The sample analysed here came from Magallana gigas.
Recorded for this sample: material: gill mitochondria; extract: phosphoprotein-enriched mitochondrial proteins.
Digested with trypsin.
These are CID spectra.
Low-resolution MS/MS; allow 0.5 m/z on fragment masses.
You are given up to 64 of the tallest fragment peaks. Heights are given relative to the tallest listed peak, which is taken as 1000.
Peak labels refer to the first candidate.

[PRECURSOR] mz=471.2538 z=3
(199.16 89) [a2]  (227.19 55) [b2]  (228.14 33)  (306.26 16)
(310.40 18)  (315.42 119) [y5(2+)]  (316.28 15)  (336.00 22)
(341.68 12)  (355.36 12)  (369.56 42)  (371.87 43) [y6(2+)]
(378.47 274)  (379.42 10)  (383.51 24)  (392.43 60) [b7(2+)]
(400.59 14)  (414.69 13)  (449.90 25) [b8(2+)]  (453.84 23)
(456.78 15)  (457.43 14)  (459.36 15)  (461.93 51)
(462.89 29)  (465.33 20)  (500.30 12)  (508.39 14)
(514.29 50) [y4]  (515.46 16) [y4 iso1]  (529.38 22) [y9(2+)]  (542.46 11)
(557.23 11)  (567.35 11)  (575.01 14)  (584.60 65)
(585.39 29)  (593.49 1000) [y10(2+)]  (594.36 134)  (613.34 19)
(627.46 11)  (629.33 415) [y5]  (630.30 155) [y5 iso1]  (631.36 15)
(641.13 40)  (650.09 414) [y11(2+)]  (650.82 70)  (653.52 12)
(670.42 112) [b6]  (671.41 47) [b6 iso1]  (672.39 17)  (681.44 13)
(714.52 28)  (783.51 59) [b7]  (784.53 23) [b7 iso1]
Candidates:
1. ILKEEGIN(+0.98)GFYK, probability 99%
Modifications: deamidation on N8; Calculated mass: 1410.7395 Da; Explained intensity: 69%; Backbone bonds with an ion: 6 of 11; Observed mass: 1410.740 Da; Residues whose order the peaks leave open: E4-G6, G9-K12